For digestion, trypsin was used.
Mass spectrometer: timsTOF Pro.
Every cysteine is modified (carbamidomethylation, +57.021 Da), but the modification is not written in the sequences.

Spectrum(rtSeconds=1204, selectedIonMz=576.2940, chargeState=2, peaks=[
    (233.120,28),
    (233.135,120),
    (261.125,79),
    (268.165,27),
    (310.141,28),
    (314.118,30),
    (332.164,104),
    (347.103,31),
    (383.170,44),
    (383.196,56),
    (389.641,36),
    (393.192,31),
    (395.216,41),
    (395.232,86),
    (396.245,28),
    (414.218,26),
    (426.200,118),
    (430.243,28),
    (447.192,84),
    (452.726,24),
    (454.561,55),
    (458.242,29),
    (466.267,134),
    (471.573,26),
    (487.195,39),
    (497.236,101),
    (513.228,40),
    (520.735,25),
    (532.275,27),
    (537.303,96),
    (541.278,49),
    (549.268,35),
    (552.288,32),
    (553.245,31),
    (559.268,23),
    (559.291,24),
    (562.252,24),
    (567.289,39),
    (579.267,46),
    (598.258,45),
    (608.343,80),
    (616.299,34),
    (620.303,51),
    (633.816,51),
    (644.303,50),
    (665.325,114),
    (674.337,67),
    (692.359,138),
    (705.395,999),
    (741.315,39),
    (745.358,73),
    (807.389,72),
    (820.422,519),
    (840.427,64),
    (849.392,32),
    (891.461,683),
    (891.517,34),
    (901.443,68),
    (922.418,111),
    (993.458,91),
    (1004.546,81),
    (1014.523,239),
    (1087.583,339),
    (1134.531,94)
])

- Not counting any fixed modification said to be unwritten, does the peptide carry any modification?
  Yes, oxidation on M1.

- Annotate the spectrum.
  233.135 = a(2); 261.125 = b(2); 268.165 = b(3)-CH4SO; 332.164 = b(3); 383.196 = b(4)-CH4SO; 395.232 = y(3); 447.192 = b(4); 458.242 = int. PAAAF; 466.267 = y(4); 537.303 = y(5); 559.291 = int. PAAAFT; 567.289 = precursor-H2O 2+; 608.343 = y(6); 705.395 = y(7); 820.422 = y(8); 840.427 = b(9)-CH4SO; 891.461 = y(9); 1004.546 = y(10)

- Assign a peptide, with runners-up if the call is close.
  M(+15.99)LADPAAAFTK
Assignment confidence: high